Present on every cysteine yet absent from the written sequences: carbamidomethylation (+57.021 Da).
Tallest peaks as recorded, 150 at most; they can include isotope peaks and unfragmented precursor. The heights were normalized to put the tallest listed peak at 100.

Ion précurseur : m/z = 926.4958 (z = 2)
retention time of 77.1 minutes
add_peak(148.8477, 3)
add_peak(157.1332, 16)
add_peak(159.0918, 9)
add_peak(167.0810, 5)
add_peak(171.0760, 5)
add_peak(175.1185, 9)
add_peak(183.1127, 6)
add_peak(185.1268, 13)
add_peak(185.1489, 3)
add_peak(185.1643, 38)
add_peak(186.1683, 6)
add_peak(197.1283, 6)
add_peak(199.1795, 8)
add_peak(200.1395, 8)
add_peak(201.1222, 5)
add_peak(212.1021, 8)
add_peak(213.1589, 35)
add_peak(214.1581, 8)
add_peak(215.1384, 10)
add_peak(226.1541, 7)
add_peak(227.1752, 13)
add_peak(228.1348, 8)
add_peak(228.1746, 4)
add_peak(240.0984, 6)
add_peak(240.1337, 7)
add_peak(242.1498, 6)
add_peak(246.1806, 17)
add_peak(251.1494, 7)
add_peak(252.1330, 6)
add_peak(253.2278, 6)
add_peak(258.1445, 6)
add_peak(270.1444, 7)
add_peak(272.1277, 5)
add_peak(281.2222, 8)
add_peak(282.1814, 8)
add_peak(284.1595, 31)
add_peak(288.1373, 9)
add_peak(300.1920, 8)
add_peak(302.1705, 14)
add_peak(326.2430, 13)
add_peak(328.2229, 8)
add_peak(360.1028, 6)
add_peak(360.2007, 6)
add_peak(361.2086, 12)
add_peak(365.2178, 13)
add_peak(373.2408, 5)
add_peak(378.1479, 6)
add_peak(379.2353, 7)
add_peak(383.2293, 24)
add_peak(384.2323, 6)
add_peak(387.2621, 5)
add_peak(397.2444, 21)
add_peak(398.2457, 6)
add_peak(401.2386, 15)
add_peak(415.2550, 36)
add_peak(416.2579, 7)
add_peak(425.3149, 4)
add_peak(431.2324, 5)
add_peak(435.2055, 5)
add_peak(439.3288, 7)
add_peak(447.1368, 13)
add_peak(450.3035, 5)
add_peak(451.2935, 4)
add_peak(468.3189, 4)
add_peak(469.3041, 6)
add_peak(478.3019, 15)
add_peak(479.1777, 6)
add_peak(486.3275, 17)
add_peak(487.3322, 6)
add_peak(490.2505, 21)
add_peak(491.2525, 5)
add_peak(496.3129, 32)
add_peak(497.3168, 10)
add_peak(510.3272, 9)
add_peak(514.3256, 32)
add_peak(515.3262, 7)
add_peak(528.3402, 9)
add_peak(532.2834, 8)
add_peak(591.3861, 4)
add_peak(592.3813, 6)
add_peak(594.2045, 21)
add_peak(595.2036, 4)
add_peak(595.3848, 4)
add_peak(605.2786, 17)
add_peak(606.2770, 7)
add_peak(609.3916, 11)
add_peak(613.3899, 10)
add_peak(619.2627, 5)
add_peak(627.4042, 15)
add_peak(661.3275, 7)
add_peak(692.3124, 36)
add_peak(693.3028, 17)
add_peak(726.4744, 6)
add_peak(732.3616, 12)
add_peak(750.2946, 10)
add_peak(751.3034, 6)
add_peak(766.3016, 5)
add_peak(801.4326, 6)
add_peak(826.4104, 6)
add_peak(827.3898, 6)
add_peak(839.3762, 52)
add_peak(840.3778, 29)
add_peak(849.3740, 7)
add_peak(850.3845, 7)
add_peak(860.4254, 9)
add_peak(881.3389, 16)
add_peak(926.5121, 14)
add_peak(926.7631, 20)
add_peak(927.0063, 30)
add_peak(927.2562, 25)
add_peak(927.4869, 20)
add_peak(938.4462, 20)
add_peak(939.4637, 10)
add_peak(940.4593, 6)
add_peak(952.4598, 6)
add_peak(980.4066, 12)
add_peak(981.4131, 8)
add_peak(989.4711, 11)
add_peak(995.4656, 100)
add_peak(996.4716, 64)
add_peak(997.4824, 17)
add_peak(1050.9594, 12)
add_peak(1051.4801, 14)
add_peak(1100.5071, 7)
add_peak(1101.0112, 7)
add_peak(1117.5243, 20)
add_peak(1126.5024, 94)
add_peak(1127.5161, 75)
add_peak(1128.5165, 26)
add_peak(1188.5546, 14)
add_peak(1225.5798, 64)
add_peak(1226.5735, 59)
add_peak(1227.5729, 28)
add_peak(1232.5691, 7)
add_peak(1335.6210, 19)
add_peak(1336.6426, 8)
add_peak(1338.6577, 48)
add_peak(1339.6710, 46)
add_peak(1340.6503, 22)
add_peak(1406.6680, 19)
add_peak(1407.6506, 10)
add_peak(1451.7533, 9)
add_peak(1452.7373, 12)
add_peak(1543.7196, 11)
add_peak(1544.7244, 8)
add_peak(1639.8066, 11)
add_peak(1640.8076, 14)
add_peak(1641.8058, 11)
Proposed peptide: LVSTLLVMGVFSDEDVK
How sure: 99%
PTMs: none | Chemical formula: C83H138N18O27S | Calculated mass: 1850.9700 Da | Mass error: +3.8 ppm | Explained intensity: 57% | Bond coverage: 14 of 16 | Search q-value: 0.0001 | Taxon: Mus musculus | Residues whose order the peaks leave open: L1-V2, V16-K17
Fragment annotation: y9 (995.4656), y10 (1126.5024), y9 isotope (996.4716), y11 (1225.5798), y11 isotope (1226.5735), y7 (839.3762), y12 (1338.6577), y12 isotope (1339.6710), a2 (185.1643), STLL internal (415.2550), y6 (692.3124), b2 (213.1589), b5-18 (496.3129), b5 (514.3256), STL-18 internal (284.1595), y7 isotope (840.3778), y11 2nd isotope (1227.5729), b4-18 (383.2293), y4 (490.2505), y8 (938.4462), y5 (605.2786), a5 (486.3275), y2 (246.1806), y9 2nd isotope (997.4824), b4 (401.2386), b6 (627.4042), STL internal (302.1705), y15 isotope (1640.8076), LLV internal (326.2430), LL internal (227.1752), SDED internal (447.1368), y3 (361.2086), y15 2nd isotope (1641.8058), y15 (1639.8066), b6-18 (609.3916), TL internal (215.1384), b5-18 isotope (497.3168), VMG internal (288.1373), y13 (1451.7533), LL-28 internal (199.1795), b3 (300.1920), TLL internal (328.2229), b3-18 (282.1814), STLL internal isotope (416.2579), b5 isotope (515.3262), y5 isotope (606.2770), y12-17^2 (661.3275), FSDE internal (479.1777), b4-18 isotope (384.2323), b7 (726.4744), DED internal (360.1028), TL-18 internal (197.1283), a2 isotope (186.1683), a5 isotope (487.3322), MGVF internal (435.2055), y4 isotope (491.2525), a4 (373.2408)

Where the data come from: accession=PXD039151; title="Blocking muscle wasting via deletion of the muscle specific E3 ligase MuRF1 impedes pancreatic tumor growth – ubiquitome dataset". Organism: Mus musculus. Experimental condition: material: tibialis anterior muscle (pooled); extract: diGly (K-ε-GG) ubiquitin remnant peptide enrichment. Enzyme used for proteolysis: trypsin. How were the spectra acquired? On Orbitrap Fusion Lumos, using HCD.